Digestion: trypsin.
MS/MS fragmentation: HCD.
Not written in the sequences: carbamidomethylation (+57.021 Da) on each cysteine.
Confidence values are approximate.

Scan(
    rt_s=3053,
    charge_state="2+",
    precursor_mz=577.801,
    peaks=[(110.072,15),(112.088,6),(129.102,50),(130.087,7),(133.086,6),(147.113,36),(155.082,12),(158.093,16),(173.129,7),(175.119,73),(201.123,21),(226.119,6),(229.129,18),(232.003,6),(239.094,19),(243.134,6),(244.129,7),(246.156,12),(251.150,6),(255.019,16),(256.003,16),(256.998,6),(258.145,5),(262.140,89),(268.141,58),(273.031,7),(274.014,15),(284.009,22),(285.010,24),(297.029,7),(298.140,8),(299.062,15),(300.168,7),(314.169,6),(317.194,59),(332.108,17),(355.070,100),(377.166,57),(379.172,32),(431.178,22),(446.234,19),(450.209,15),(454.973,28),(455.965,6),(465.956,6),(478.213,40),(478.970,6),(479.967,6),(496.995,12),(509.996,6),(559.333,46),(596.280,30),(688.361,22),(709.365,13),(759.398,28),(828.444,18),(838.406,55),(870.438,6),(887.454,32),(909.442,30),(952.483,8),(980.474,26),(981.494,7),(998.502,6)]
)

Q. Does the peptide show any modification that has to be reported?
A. Yes. Reportable: cyclisation to pyroglutamate on the N-terminus.

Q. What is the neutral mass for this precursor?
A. First m/z − 1.00728, then × 2: 1153.587 Da.

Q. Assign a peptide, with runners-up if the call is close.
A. (pyro)-QRQAELEAAR
Estimated probability: 99%

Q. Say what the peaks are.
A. 175.119: y1; 317.194: y3; 268.141: b2; 838.406: b7; 379.172: b3-NH3; 887.454: y8; 596.280: b5; 909.442: b8; 759.398: y7; 980.474: b9; 688.361: y6; 446.234: y4; 229.129: y2-NH3; 158.093: y1-NH3; 450.209: b4-NH3; 709.365: b6; 246.156: y2; 952.483: a9; 300.168: y3-NH3; 870.438: y8-NH3; 314.169: internal-AEL; 112.088: imm R-NH3

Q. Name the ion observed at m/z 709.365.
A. m/z 709.365 is identified as b6, representing the first 6 residues (QRQAEL), charge 1+.